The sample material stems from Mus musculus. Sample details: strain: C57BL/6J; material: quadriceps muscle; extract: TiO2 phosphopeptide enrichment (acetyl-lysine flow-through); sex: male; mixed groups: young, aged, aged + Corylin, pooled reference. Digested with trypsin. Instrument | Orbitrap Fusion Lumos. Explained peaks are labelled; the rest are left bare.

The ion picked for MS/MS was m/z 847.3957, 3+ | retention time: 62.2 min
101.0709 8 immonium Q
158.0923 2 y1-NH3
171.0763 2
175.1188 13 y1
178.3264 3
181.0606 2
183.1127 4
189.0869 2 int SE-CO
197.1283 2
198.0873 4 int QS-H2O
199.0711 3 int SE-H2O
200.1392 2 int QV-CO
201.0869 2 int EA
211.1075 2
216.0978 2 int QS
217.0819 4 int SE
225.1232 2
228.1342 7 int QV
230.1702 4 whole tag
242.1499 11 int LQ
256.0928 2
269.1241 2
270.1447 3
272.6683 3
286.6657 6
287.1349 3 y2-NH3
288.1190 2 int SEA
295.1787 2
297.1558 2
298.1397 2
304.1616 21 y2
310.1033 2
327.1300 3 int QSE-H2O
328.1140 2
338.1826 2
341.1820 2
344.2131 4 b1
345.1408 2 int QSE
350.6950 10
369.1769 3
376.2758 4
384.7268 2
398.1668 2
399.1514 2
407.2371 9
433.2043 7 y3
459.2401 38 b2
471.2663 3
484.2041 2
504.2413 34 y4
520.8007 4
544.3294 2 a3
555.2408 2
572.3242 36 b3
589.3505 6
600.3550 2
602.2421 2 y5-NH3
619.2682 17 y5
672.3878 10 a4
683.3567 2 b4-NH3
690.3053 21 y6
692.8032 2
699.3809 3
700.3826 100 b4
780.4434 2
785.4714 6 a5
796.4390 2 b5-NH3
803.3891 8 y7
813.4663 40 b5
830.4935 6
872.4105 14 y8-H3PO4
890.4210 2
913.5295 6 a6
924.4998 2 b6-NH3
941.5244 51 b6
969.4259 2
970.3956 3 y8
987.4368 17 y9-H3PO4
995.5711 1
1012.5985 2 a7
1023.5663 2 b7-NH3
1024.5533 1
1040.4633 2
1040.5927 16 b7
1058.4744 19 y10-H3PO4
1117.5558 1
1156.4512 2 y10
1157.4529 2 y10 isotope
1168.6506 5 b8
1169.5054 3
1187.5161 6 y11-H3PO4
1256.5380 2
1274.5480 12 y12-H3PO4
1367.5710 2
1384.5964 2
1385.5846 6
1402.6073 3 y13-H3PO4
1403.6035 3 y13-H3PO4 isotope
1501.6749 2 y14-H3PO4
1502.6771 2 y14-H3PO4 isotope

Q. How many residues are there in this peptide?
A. A total of 20 residues.

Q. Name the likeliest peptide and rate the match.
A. [+229.1629]-NDLQLQVQSEADS[+79.9663]LADAEER
Reliability: very high, 99%
Not ruled out: none in contention

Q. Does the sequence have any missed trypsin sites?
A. There are none.

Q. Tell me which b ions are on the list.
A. b1, b2, b3, b4, b5, b6, b7 and b8.

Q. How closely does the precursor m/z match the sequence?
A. m/z calculated: 847.3953. Resulting error: +0.4 ppm.